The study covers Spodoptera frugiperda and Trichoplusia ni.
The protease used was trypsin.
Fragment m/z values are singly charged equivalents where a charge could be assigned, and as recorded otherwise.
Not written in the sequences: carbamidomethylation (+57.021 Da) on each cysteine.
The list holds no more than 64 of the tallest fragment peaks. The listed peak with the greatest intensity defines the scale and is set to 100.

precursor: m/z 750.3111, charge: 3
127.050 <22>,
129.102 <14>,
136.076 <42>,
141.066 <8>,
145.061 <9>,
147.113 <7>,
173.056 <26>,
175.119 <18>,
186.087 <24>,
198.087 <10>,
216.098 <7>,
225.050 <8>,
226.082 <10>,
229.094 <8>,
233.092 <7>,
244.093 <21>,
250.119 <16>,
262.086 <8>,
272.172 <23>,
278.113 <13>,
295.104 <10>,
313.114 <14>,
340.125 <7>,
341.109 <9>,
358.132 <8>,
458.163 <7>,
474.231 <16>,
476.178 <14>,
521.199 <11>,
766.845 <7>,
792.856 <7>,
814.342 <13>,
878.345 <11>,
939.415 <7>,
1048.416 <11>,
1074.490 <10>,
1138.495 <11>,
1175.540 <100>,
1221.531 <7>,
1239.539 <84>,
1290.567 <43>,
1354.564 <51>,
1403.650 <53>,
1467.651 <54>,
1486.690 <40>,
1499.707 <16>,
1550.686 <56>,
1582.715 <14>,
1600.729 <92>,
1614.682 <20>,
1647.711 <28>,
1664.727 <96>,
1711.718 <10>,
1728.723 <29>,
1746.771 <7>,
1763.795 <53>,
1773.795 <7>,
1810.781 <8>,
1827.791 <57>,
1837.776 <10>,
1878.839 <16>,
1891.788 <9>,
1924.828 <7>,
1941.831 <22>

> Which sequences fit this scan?
1. GDANYNM[+15.9949]LDTSGVCCM[+15.9949]RPR (confidence 0.99)

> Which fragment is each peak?
136.076	imm(Y)
145.061	a2
173.056	b2
175.119	y1
216.098	a3
226.082	b3-18
244.093	b3
272.172	y2
340.125	b4-18
341.109	b4-17
521.199	b5
1074.490	y9-64
1138.495	y9
1175.540	y10-64
1221.531	y10-18
1239.539	y10
1290.567	y11-64
1354.564	b13
1403.650	y12-64
1467.651	y12
1550.686	y13-64
1614.682	y13
1664.727	y14-64
1711.718	y14-17
1728.723	y14
1827.791	y15-64
1891.788	y15
1941.831	y16-64

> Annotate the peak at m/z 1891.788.
What appears at m/z 1891.788 is y15, namely the last 15 residues (YNMLDTSGVCCMRPR), charge 1+.

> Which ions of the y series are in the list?
y1, y2, y9, y10, y12, y13, y14 and y15.

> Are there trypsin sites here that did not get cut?
There are none.